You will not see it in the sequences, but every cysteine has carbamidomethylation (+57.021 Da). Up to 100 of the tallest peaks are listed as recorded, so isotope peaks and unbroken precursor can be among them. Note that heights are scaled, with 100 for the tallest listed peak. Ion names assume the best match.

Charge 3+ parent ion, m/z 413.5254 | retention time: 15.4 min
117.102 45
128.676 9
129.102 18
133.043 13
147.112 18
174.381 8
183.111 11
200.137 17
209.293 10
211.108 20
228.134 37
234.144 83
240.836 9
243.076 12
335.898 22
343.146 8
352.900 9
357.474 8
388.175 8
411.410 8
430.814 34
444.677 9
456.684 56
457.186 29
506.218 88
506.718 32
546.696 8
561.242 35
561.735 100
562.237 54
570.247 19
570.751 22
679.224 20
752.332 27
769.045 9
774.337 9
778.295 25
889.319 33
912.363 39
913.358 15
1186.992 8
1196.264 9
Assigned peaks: 147.112 (y1), 234.144 (y2), 752.332 (y6), 912.363 (y7), 456.684 (y7^2+), 506.218 (y8^2+), 570.247 (y9^2+), 228.134 (b2), 129.102 (y1-H2O), 561.242 (y9-H2O^2+), 561.735 (y9-NH3^2+), 211.108 (b2-NH3), 200.137 (a2), 133.043 (imm C(cam)), 457.186 (y7^2+ iso1), 506.718 (y8^2+ iso1), 562.237 (y9-NH3^2+ iso1), 570.751 (y9^2+ iso1)
ID: VQVCSCRN[Deamidated]SK
Reliability: confident, 99%
Modified residues: deamidation on N8 | Chemical formula: C47H83N17O18S2 | Calculated mass: 1237.5543 Da | Precursor error: +0.0 ppm | Explained intensity: 67% | Source protein: Cadherin-13 (CDH13, P55290) | Residues: 677-686 | Organism: Homo sapiens | Neutral mass: 1237.554 Da | Order not shown by the fragments: S5-N8

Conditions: Species: Homo sapiens. enzyme=trypsin. Fragmentation technique: HCD.